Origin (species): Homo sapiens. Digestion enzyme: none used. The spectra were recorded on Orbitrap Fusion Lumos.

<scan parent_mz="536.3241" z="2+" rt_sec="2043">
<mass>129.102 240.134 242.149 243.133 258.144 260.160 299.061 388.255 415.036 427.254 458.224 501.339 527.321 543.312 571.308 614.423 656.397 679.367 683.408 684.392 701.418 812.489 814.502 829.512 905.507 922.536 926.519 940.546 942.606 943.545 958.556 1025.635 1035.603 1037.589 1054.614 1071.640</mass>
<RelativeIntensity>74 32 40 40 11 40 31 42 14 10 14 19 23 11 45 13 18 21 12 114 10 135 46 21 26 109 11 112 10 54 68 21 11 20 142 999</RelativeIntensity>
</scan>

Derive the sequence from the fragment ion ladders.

Neutral precursor mass: 1070.634 Da, from m/z 536.3241 at charge 2+.

The y ladder begins at 19.018 (water plus a proton) and is read from the C-terminus:
y2 260.160: +241.142 = perhaps L/I + Q (order unknown)
y3 388.255: +128.095 = K
y4 501.339: +113.084 = L/I
y5 614.423: +113.084 = L/I
y7 814.502: +200.079 = perhaps A + E, or C + P (order unknown)
y8 943.545: +129.043 = E
Taking the last y ion from MH+ leaves 128.10 = K

b series, N-terminal residue first, counted from a proton (1.007):
b2 258.144: +257.137 = perhaps E + K, or R + T (order unknown)
b4 458.224: +200.080 = perhaps A + E, or C + P (order unknown)
b5 571.308: +113.084 = L/I
b6 684.392: +113.084 = L/I
b7 812.489: +128.097 = K
b8 940.546: +128.057 = Q
From the last b ion to the whole peptide (MH+, less water): 113.08 = L/I

The steps fix KE{200.080}LLKQL, where a mass stands for residues that they leave open. L stands for leucine or isoleucine, which have the same mass.

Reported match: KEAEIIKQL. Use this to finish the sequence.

200.080 = AE (calculated 200.080)
Its calculated mass is 1070.634 Da, and the precursor gives 1070.634.

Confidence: 0.99
Ion assignments:
- p, 1071.640
- b7, 812.489
- b6, 684.392
- b8, 940.546
- b8-H2O, 922.536
- y8, 943.545
- y7, 814.502
- b5, 571.308
- y3, 388.255
- y2-H2O, 242.149
- y2, 260.160
- y2-NH3, 243.133
- b2-H2O, 240.134
- p-H2O++, 527.321
- y4, 501.339
- a6, 656.397
- b4, 458.224
- y5, 614.423
- a5, 543.312
- y8-NH3, 926.519
- b2, 258.144
- internal-AEII, 427.254